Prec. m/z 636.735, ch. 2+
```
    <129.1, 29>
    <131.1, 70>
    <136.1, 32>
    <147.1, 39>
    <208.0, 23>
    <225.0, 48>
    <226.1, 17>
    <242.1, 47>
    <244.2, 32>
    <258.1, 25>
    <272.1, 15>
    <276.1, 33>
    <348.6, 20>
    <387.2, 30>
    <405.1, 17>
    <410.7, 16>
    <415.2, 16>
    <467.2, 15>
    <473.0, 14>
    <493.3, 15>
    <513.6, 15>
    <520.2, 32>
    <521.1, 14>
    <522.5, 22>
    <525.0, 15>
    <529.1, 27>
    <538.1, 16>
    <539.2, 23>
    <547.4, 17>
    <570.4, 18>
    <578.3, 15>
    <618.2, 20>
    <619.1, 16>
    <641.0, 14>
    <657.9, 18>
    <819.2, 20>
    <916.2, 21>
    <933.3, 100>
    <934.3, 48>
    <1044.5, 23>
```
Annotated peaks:
129.1,y1-H2O
147.1,y1
225.0,b2-NH3
242.1,b2
258.1,y2-H2O
276.1,y2
387.2,y3-H2O
405.1,y3
467.2,y8-H3PO4 2+
520.2,y4
521.1,y4 iso1
618.2,y5-NH3
819.2,y7-H3PO4
933.3,y8-H3PO4
934.3,y8-H3PO4 iso1
Likeliest peptide: LQNS[Phospho]DDDEEK - near certain
Calculated monoisotopic mass: 1271.4555 Da
Matched intensity: 49%
Residues the ladder does not order: L1-Q2, N3-D6

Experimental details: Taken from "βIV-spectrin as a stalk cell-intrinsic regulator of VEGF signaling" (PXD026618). Origin (species): Mus musculus. Conditions of this sample: material: endothelial cells; extract: phosphopeptide enrichment, TiO2. Spectra were acquired on Orbitrap Fusion Lumos. Fragment tolerance: 0.5 m/z.